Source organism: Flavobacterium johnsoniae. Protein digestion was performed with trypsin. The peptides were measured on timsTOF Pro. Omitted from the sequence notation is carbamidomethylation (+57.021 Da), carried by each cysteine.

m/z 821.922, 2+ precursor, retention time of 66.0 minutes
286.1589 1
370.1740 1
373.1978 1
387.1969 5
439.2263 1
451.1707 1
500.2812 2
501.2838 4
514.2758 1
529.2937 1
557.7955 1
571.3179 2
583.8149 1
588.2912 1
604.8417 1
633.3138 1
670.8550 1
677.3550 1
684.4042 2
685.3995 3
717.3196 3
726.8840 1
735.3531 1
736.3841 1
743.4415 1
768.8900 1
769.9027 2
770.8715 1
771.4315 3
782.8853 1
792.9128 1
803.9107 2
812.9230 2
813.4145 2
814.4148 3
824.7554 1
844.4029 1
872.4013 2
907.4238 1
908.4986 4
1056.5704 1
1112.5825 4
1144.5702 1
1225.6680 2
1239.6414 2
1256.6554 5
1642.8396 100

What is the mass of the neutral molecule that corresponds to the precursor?
1641.829 Da; that is (m/z − 1.00728) times 2.

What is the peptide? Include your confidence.
1) ATMNLGFHSLAIPDR (confidence 99%)

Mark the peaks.
387.20: y3
500.28: y4
571.32: y5
684.40: y6
771.43: y7
908.50: y8
1112.58: y10
1225.67: y11
588.29: b6
735.35: b7
872.40: b8
1256.66: b12
677.36: b13^2
370.17: y3-NH3
726.88: y13-H2O^2
1239.64: b12-NH3
812.92: prec-H2O^2
813.41: prec-NH3^2
1642.84: prec

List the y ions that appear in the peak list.
y3, y4, y5, y6, y7, y8, y10 and y11.